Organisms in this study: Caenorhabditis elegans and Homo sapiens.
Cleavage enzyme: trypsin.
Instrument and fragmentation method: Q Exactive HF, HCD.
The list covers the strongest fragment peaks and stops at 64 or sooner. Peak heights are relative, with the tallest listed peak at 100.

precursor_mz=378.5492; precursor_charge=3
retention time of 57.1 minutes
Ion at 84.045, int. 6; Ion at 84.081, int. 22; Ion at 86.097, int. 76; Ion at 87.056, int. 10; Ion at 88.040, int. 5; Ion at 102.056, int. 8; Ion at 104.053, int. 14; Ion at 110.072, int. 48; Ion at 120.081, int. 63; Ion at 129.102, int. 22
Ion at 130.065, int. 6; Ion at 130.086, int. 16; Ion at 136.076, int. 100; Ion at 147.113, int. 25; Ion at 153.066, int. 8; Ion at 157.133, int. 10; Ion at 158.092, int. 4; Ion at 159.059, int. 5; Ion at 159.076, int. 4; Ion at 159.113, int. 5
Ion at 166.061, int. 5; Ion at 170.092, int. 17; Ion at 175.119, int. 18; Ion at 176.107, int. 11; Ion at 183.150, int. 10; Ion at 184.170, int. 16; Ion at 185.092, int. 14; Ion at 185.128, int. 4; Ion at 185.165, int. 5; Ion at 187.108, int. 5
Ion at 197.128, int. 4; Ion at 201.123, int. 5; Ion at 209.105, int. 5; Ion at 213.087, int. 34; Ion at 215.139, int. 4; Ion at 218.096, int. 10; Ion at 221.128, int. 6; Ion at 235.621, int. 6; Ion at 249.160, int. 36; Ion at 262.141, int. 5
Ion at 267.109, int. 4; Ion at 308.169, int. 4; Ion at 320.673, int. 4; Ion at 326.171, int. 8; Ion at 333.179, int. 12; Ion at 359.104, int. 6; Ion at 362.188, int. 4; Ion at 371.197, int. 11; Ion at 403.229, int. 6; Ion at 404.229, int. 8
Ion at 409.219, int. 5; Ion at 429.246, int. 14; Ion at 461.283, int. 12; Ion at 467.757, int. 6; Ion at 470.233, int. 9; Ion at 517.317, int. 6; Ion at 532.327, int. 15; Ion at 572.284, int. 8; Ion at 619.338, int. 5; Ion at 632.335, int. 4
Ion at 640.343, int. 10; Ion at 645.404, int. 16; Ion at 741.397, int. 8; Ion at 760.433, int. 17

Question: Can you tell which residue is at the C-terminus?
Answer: The residue is lysine (K).

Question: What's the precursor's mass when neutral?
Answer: 1132.626 Da, obtained as 3 × (m/z − 1.00728).

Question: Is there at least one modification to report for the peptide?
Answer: None.

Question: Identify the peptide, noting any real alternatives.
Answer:
1. YLPDLATGRK - 0.99

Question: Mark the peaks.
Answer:
84.081 → imm(K-NH3)
86.097 → imm(L/I)
88.040 → imm(D)
129.102 → y1-H2O
130.086 → y1-NH3
136.076 → imm(Y)
147.113 → y1
249.160 → a2
326.171 → int LPD
429.246 → y8^2
461.283 → y4
645.404 → y6
760.433 → y7

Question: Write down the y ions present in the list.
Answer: y1, y4, y6, y7 and y8.

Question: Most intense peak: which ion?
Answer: The peak at m/z 136.076 comes from imm(Y), that is, the immonium ion of tyrosine.